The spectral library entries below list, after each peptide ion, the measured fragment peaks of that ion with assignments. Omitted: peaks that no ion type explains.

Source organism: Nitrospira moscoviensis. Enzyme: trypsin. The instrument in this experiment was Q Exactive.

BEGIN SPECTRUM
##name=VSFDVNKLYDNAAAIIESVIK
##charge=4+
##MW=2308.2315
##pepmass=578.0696
Product m/z norm. int.  Annotation
159.113     564         a2
187.109     628         b2
215.138     141         y4-NH3 2+
260.198     569         y2
298.140     149         int ESV-H2O
301.115     156         int DNA
312.158     231         int IES-H2O
316.152     238         int ESV
330.166     237         int IES
350.137     304         int SFD
429.239     201         int IESV
446.300     702         y4
449.205     350         b4
557.327     138         y5-H2O
575.339     894         y5
683.839     270         b12 2+
688.429     1000        y6
801.506     475         y7
872.546     355         y8
903.503     141         b8
END SPECTRUM
Confidence: 0.99

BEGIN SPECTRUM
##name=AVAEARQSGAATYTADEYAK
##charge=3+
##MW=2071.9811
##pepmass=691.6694
Product m/z norm. int.  Annotation
143.118     1000        a2
145.097     50          int AT-CO
147.113     233         y1
171.113     470         b2
173.092     124         int AT
200.139     66          y2-H2O
201.088     58          int AE
218.150     273         y2
237.123     200         int TY-CO
242.150     104         b3
245.077     72          int DE
247.108     47          int TY-H2O
265.118     69          int TY
288.119     56          int TAD
316.113     71          int ADE
381.213     234         y3
408.143     47          int DEY
417.163     48          int TADE
479.181     43          int ADEY
492.248     53          y4-H2O
510.260     141         y4
598.337     38          b6
625.287     141         y5
696.320     211         y6
797.370     334         y7
870.446     104         b9
913.488     125         a10
941.478     172         b10
951.947     101         y18 2+
960.427     161         y8
984.527     57          a11
1012.517    153         b11
1061.481    81          y9
1095.557    70          b12-H2O
1132.514    39          y10
END SPECTRUM
Confidence: 0.99